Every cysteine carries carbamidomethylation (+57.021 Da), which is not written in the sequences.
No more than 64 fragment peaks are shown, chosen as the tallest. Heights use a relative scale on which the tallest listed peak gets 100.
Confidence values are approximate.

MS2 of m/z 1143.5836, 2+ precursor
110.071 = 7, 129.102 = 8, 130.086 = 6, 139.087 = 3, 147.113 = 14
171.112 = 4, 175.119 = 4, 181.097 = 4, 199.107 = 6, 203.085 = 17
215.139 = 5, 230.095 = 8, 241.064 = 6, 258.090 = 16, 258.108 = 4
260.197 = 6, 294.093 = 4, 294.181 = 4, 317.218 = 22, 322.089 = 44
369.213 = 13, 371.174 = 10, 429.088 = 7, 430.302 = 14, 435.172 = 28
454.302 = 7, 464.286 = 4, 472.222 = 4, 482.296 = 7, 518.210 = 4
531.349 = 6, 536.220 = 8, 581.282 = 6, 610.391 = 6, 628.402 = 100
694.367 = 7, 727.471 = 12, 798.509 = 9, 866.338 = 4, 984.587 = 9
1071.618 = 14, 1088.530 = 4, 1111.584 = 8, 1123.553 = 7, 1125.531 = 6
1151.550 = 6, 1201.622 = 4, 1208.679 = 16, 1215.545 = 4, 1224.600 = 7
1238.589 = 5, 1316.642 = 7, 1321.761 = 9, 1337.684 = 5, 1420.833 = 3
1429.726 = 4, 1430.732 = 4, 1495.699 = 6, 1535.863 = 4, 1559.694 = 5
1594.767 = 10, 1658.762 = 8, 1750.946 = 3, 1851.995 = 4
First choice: (carb)-MM(ox)ITSQDVLHSWAVPTLGLK
ID confidence: 0.60
Other contenders: (carb)-M(ox)MITSQDVLHSWAVPTLGLK 0.35
Positional isomers that this scan does not fully resolve.
Protein: Cytochrome c oxidase subunit 2 (MT-CO2, P00403); Protein positions: 152-171; Organism: Homo sapiens; Precursor neutral mass: 2285.153 Da
Peak labels for the leading candidate:
110.071  imm(H)
129.102  y1-H2O
130.086  y1-NH3
147.113  y1
171.112  internal-AV
181.097  internal-PT-H2O
199.107  internal-PT
215.139  internal-IT
258.090  b2-CH4SO
260.197  y2
294.093  a2
317.218  y3
322.089  b2
369.213  internal-AVPT
371.174  b3-CH4SO
430.302  y4
435.172  b3
472.222  b4-CH4SO
482.296  internal-PTLGL
518.210  b4-H2O
531.349  y5
536.220  b4
610.391  y6-H2O
628.402  y6
727.471  y7
798.509  y8
866.338  b7
984.587  y9
1071.618  y10
1111.584  parent-CH4SO^2+
1151.550  b10-CH4SO
1208.679  y11
1215.545  b10
1238.589  b11-CH4SO
1321.761  y12
1420.833  y13
1495.699  b13-CH4SO
1535.863  y14
1559.694  b13
1594.767  b14-CH4SO
1658.762  b14
1750.946  y16
1851.995  y17

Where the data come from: In terms of species, the sample is from Homo sapiens. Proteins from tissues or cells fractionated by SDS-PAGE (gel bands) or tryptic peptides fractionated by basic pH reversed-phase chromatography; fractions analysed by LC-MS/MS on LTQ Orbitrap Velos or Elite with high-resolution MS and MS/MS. Sample conditions: clinical group: histologically normal; time: adult; material: adrenal gland; extract: SDS-PAGE gel protein fractionation; method: gel fractionation, LTQ Orbitrap Velos; fraction: 25. The sample was digested using trypsin. The peptide ions were fragmented by HCD.